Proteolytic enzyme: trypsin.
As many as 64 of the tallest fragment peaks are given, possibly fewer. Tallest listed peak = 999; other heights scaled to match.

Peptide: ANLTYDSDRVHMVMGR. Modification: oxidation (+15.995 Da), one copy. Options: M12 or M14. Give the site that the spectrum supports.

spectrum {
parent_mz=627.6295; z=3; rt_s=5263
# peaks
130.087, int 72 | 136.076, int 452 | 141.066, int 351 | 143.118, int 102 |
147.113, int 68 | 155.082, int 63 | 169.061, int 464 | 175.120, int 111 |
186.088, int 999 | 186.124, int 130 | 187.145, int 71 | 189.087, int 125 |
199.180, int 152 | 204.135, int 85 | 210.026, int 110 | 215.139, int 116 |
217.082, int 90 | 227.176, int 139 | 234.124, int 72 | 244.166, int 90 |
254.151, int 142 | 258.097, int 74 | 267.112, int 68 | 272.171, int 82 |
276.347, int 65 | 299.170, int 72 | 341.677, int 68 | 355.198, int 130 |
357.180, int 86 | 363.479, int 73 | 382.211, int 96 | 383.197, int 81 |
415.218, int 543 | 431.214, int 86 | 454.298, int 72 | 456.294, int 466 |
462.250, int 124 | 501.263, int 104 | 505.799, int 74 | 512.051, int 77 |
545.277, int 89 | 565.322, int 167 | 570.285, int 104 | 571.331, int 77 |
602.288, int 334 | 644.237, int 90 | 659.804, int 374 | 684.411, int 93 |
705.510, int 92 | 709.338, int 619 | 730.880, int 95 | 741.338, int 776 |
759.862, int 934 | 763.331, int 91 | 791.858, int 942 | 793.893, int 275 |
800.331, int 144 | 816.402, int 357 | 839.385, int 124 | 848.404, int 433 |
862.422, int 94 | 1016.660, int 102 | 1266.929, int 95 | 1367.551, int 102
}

The site of modification is M12; the peptide is ANLTYDSDRVHM[Oxidation]VMGR. Evidence: y4 at 462.250 and b13++ at 759.862. Fits M12. Does not fit M14.

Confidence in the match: 98%
Matched peaks: 186.088 (b2); 791.858 (y13++); 759.862 (b13++); 741.338 (y12++); 709.338 (y12-CH4SO++); 169.061 (b2-NH3); 136.076 (Imm-Y); 848.404 (y14++); 659.804 (y11++); 816.402 (y14-CH4SO++); 602.288 (y10++); 462.250 (y4); 839.385 (y14-H2O++); 215.139 (int LT); 175.120 (y1); 501.263 (y8++); 382.211 (b4-H2O); 545.277 (b5-H2O); 383.197 (b4-NH3); 299.170 (b3); 187.145 (int LT-CO)